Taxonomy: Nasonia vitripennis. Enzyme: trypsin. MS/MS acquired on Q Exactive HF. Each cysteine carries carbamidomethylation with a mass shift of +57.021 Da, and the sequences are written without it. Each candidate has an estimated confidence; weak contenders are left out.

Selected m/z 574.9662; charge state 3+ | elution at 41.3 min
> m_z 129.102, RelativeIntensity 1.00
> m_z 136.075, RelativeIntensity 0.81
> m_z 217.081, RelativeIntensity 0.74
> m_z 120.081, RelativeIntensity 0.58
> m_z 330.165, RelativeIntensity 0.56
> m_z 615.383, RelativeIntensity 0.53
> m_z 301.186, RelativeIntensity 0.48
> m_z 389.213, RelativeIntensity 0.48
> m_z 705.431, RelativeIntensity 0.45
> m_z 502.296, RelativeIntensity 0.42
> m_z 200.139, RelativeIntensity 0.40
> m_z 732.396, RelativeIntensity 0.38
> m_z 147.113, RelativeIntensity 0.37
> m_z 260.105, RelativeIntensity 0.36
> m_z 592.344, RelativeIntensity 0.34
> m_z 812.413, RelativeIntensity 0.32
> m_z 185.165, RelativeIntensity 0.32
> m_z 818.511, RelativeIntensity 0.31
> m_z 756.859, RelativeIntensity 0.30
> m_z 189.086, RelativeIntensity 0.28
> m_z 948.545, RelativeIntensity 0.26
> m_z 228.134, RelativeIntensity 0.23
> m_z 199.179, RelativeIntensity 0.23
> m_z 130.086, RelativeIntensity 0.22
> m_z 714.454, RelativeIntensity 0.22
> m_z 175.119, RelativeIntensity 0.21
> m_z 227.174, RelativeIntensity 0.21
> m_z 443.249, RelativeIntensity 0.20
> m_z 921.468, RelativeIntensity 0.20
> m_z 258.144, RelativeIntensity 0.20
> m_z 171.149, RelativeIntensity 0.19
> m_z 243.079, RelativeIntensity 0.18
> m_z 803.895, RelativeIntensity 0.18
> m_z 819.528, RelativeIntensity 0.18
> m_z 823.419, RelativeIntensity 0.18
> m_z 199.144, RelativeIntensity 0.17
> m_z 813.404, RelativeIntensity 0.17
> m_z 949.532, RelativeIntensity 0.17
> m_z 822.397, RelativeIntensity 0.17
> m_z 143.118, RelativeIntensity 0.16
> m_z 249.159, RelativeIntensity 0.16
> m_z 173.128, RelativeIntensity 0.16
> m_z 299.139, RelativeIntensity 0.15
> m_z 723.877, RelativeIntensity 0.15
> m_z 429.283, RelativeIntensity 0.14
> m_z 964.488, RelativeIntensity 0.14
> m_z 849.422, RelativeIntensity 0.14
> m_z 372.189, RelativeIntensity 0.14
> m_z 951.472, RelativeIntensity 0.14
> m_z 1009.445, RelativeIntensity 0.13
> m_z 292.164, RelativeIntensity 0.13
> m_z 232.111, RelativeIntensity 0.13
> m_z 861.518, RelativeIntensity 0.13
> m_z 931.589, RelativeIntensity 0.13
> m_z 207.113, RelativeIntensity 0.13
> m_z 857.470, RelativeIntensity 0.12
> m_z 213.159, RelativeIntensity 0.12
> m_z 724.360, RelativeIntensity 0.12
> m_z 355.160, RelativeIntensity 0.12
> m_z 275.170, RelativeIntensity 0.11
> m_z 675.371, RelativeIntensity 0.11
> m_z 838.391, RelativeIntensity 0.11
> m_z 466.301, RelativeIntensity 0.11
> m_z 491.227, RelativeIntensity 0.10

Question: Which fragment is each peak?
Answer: 147.113: y1+ | 275.170: y2+ | 389.213: y3+ | 502.296: y4+ | 615.383: y5+ | 714.454: y6+ | 861.518: y7+ | 948.545: y8+ | 675.371: y12++ | 732.396: y13++ | 812.413: y14++ | 260.105: b2+ | 1009.445: b9+ | 129.102: y1-H2O+ | 130.086: y1-NH3+ | 258.144: y2-NH3+ | 372.189: y3-NH3+ | 723.877: y13-NH3++ | 803.895: y14-NH3++ | 232.111: a2+ | 120.081: imm F

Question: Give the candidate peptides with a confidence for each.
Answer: VCNGTDKSFVLINQK 99%
Looks chimeric with: SELLLYKPGK, charge 2, m/z 574.34; its peaks: 217.081: b2+ | 301.186: y3+ | 330.165: b3+ | 429.283: y4+ | 443.249: b4+ | 592.344: y5+ | 705.431: y6+ | 818.511: y7+ | 931.589: y8+